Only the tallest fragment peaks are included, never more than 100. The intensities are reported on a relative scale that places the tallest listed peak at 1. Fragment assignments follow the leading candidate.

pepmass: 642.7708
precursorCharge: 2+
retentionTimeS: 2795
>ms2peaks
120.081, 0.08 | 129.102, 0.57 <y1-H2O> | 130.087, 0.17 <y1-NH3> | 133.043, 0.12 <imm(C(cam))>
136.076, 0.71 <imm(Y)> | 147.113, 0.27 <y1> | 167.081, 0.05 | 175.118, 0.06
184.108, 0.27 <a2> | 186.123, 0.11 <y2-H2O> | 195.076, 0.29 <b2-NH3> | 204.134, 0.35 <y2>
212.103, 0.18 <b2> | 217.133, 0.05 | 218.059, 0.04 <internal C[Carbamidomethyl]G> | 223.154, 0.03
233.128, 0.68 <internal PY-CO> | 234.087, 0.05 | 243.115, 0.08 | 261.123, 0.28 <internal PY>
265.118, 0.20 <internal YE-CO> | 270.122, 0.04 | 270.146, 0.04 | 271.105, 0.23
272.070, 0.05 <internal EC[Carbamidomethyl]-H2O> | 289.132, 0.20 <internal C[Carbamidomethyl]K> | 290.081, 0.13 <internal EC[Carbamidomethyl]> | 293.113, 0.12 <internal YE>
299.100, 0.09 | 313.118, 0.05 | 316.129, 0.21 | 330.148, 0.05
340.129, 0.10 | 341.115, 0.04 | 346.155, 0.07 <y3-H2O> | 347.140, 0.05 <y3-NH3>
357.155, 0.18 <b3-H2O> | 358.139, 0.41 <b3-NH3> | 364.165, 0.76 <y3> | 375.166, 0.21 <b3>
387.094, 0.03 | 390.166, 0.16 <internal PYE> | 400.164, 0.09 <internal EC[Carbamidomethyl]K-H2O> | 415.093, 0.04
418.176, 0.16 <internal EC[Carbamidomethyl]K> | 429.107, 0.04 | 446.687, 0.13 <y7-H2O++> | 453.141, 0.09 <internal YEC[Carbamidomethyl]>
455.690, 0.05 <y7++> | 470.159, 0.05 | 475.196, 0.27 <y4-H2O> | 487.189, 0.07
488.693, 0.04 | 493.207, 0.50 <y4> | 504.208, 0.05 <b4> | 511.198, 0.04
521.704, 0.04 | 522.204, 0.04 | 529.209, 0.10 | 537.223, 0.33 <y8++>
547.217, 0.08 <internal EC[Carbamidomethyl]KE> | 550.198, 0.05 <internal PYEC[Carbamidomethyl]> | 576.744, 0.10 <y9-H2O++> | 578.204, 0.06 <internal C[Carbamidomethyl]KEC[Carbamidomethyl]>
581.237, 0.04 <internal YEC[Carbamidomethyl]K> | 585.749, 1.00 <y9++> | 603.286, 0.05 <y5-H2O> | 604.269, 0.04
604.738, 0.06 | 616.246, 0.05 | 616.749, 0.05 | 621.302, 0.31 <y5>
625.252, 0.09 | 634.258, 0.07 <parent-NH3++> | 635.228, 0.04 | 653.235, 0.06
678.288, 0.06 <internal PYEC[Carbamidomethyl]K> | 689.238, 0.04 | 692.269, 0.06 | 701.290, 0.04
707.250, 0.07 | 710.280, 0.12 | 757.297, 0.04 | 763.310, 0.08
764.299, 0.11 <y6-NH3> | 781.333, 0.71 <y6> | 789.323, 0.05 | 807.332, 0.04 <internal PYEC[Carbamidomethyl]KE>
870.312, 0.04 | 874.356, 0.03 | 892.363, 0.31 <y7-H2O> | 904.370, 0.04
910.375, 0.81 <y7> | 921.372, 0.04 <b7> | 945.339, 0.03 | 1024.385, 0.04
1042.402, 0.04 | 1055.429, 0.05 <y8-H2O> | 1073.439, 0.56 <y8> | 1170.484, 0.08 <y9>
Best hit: NPYEC[Carbamidomethyl]KEC[Carbamidomethyl]GK
Probability correct: 99%
Modifications: carbamidomethylation on C5 and carbamidomethylation on C8 | Calculated mass: 1283.5275 Da | Precursor mass error: -0.3 ppm | Bonds covered: 9 of 9 | Precursor neutral mass: 1283.527 Da | Order not shown by the fragments: none

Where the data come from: The sample: run type: standard. Fragmented by HCD. These are synthetic peptides, not a digest.